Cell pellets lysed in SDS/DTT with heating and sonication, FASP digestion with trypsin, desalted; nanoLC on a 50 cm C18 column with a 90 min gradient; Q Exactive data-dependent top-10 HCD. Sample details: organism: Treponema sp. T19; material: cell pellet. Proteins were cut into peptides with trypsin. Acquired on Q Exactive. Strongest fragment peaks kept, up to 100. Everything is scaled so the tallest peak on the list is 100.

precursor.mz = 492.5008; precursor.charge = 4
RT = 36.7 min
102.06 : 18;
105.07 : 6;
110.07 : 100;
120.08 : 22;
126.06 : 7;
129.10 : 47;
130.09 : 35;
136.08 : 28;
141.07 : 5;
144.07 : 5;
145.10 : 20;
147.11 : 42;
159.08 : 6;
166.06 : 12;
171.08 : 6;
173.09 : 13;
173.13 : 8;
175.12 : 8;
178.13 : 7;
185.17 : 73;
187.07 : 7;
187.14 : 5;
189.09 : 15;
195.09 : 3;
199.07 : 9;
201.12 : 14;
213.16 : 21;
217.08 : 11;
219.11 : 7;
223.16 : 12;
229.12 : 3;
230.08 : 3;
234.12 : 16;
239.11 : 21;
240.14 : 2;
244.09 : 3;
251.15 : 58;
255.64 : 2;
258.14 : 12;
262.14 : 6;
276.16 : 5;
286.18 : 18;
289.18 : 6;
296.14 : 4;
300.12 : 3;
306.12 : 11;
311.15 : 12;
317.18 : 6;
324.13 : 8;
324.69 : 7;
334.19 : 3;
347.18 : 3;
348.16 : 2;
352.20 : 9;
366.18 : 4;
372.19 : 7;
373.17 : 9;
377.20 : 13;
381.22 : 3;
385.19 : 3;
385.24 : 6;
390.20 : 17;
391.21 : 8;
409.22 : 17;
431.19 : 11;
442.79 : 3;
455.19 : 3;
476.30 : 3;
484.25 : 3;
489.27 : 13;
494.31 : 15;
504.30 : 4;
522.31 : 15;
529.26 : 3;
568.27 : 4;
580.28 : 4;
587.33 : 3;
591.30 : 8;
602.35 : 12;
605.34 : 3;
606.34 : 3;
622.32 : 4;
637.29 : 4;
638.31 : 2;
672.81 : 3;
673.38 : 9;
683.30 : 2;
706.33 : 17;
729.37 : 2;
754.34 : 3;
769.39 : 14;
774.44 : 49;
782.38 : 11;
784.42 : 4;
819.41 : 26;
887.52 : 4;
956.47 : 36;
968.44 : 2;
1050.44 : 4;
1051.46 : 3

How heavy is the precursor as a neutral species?
1965.974 Da, the result of (m/z minus 1.00728) times 4.

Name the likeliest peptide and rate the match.
LHTGLTADTTHLDVDTEK (near certain, 99%)

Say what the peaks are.
Imm-E at 102.06; Imm-H at 110.07; y1-H2O at 129.10; y1-NH3 at 130.09; y1 at 147.11; a2 at 223.16; b2 at 251.15; y2-H2O at 258.14; y2 at 276.16; int LTA at 286.18; int HTG at 296.14; b3-H2O at 334.19; b3 at 352.20; int HLD at 366.18; y3 at 377.20; a4 at 381.22; b4-H2O at 391.21; b4 at 409.22; int DTTH at 455.19; a5 at 494.31; b5-H2O at 504.30; b5 at 522.31; y9^2 at 529.26; y5 at 591.30; b6-H2O at 605.34; b12-H2O^2 at 622.32; y11^2 at 637.29; y12^2 at 672.81; y6 at 706.33; b14-H2O^2 at 729.37; y7 at 819.41; y8 at 956.47

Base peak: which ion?
The signal at m/z 110.07 corresponds to Imm-H, namely the immonium ion of histidine.

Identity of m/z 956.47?
That's y8 at m/z 956.47, in other words the last 8 residues (HLDVDTEK), charge 1+.